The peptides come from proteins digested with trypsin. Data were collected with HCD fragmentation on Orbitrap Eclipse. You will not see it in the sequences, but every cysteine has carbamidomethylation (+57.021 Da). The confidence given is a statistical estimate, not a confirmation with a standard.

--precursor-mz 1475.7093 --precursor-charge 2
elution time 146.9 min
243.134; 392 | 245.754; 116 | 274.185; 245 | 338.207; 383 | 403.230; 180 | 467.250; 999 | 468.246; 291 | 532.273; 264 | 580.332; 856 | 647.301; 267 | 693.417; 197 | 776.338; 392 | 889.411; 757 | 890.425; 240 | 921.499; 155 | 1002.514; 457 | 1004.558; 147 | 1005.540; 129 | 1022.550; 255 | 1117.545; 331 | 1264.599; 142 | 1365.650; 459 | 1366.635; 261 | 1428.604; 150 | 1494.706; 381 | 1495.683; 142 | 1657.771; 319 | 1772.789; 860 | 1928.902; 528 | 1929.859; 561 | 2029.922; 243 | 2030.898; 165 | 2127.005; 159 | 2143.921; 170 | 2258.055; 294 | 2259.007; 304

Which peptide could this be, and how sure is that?
[Gln->pyro-Glu]-QILEILNNTGVDYETFDILEDEEVR, probability 99%

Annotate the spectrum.
m/z 243.13: int. LE
m/z 274.19: y2
m/z 338.21: b3
m/z 403.23: y3
m/z 467.25: b4
m/z 532.27: y4
m/z 580.33: b5
m/z 647.30: y5
m/z 693.42: b6
m/z 776.34: y6
m/z 889.41: y7
m/z 921.50: b8
m/z 1002.51: y8
m/z 1004.56: b9-H2O
m/z 1005.54: b9-NH3
m/z 1022.55: b9
m/z 1117.55: y9
m/z 1264.60: y10
m/z 1365.65: y11
m/z 1494.71: y12
m/z 1657.77: y13
m/z 1772.79: y14
m/z 1928.90: y16
m/z 2029.92: y17
m/z 2258.06: y19

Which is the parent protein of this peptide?
Glutaredoxin-3 (Glrx3, A0A8C2MFP7), residues 268 to 292.

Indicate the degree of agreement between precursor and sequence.
The theoretical value, m/z 1475.7138, yields a relative error of -3.1 ppm.

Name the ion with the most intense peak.
For m/z 467.250, the assignment is b4: the first 4 residues (QILE), charge 1+.

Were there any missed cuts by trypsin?
No site was missed.